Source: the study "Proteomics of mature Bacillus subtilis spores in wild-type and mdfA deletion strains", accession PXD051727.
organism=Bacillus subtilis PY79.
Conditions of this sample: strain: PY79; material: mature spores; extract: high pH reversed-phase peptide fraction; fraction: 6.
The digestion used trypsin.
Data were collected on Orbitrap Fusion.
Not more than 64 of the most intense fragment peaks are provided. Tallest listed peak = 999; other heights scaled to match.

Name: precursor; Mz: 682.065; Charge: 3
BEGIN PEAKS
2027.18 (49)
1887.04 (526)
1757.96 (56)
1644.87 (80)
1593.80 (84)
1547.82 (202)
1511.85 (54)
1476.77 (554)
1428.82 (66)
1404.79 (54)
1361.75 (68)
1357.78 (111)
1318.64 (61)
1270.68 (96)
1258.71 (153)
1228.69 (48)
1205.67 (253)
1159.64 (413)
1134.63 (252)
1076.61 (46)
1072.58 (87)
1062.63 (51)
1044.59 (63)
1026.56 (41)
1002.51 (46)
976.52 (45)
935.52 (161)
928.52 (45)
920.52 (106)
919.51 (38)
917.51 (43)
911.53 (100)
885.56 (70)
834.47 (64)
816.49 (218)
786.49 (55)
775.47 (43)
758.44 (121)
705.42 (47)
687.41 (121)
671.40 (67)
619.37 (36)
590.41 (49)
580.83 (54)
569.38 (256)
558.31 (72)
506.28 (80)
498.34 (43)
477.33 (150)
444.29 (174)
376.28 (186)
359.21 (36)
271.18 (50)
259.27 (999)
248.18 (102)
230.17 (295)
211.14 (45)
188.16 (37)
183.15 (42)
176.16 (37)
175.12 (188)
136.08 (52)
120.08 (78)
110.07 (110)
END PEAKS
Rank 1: (tmt)-NK(tmt)DVEDVVATILNR
Confidence: 98%
Modifications: a TMT 6/10/11-plex tag on the N-terminus and a TMT 6/10/11-plex tag on K2; Molecular formula: C83[13C]8H156N22[15N]2O28; Calculated monoisotopic mass: 2043.1730 Da; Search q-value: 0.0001; Source protein: Fructose-1,6-bisphosphatase class 2 (glpX, Q03224); Organism: Bacillus subtilis
Identified fragments:
175.12 y1
230.17 whole tag
687.41 y6
786.49 y7
816.49 b3
885.56 y8
1159.64 b6
1228.69 y11
1258.71 b7
1357.78 b8
1428.82 b9
1511.85 b10-H2O